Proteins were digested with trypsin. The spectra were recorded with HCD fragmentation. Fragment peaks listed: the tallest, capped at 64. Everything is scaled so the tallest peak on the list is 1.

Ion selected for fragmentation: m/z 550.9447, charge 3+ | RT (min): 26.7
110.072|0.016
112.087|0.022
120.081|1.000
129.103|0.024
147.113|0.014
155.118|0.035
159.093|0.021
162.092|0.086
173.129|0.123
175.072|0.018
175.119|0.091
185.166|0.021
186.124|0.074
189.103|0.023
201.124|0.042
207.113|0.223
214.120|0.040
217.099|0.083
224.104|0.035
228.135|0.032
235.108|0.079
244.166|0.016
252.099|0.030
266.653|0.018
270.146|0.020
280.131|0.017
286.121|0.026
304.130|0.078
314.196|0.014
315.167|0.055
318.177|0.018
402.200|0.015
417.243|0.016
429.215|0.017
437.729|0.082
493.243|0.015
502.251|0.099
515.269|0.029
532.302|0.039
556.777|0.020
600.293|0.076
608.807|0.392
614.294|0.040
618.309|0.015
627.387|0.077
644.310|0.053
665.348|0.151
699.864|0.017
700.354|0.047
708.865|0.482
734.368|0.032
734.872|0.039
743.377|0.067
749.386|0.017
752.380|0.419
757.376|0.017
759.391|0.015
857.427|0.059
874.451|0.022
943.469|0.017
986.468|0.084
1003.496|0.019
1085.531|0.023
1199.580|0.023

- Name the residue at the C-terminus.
  Arginine, symbol R.

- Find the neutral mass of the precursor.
  1649.812 Da = 3 × (m/z − 1.00728).

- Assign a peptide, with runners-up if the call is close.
  1) FSSINVENVESNRR: firm, 99%

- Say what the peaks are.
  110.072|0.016 [n/a]
112.087|0.022 [imm. R-NH3]
120.081|1.000 [imm. F]
129.103|0.024 [n/a]
147.113|0.014 [n/a]
155.118|0.035 [n/a]
159.093|0.021 [n/a]
162.092|0.086 [n/a]
173.129|0.123 [int. SI-CO]
175.072|0.018 [int. SS]
175.119|0.091 [y1]
185.166|0.021 [n/a]
186.124|0.074 [int. NV-CO]
189.103|0.023 [n/a]
201.124|0.042 [int. SI]
207.113|0.223 [a2]
214.120|0.040 [int. NV]
217.099|0.083 [b2-H2O]
224.104|0.035 [n/a]
228.135|0.032 [int. IN]
235.108|0.079 [b2]
244.166|0.016 [n/a]
252.099|0.030 [n/a]
266.653|0.018 [y4 2+]
270.146|0.020 [n/a]
280.131|0.017 [n/a]
286.121|0.026 [n/a]
304.130|0.078 [b3-H2O]
314.196|0.014 [y2-NH3]
315.167|0.055 [int. SIN]
318.177|0.018 [n/a]
402.200|0.015 [int. SSIN]
417.243|0.016 [n/a]
429.215|0.017 [y7-NH3 2+]
437.729|0.082 [y7 2+]
493.243|0.015 [y8-H2O 2+]
502.251|0.099 [y8 2+]
515.269|0.029 [y4-NH3]
532.302|0.039 [y4]
556.777|0.020 [n/a]
600.293|0.076 [y10-NH3 2+]
608.807|0.392 [y10 2+]
614.294|0.040 [n/a]
618.309|0.015 [n/a]
627.387|0.077 [n/a]
644.310|0.053 [y5-NH3]
665.348|0.151 [y11 2+]
699.864|0.017 [y12-H2O 2+]
700.354|0.047 [y12-NH3 2+]
708.865|0.482 [y12 2+]
734.368|0.032 [n/a]
734.872|0.039 [n/a]
743.377|0.067 [y6-NH3]
749.386|0.017 [n/a]
752.380|0.419 [y13 2+]
757.376|0.017 [n/a]
759.391|0.015 [n/a]
857.427|0.059 [y7-NH3]
874.451|0.022 [y7]
943.469|0.017 [n/a]
986.468|0.084 [y8-NH3]
1003.496|0.019 [y8]
1085.531|0.023 [y9-NH3]
1199.580|0.023 [y10-NH3]

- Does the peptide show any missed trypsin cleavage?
  The sequence shows 1: after R13.

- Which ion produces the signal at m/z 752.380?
  m/z 752.380: y13 2+, the last 13 residues (SSINVENVESNRR), charge 2+.